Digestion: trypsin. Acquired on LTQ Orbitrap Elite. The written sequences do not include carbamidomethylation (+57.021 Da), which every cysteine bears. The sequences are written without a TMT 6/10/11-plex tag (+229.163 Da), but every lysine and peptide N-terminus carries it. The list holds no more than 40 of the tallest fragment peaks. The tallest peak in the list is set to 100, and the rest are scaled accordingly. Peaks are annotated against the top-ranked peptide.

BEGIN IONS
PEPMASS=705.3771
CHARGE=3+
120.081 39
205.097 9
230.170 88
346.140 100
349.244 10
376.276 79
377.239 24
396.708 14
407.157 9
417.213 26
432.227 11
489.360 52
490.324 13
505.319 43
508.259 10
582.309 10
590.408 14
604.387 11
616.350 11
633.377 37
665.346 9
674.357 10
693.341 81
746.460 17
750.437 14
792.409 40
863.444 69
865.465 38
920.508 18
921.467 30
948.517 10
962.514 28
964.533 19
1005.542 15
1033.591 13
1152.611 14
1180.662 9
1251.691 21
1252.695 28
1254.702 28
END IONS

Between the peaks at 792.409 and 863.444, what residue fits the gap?
Measured gap 71.035 versus residue mass 71.037: a match to alanine (A).

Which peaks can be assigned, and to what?
376.276 = y1 | 505.319 = y2 | 633.377 = y3 | 746.460 = y4 | 948.517 = y6 | 1005.542 = y7 | 1152.611 = y8 | 508.259 = b2 | 693.341 = b4 | 792.409 = b5 | 863.444 = b6 | 962.514 = b7 | 616.350 = y3-17 | 665.346 = a4 | 205.097 = int. FG | 407.157 = int. FGSD | 120.081 = immonium F | 230.170 = whole tag

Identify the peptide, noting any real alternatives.
YDGQVAVFGSDLQEK
Reliability: 0.99
Runners-up: nothing close

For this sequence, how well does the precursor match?
theoretical_mz=705.3772; error=-0.1 ppm.

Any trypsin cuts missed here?
None.

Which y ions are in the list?
y1, y2, y3, y4, y6, y7 and y8.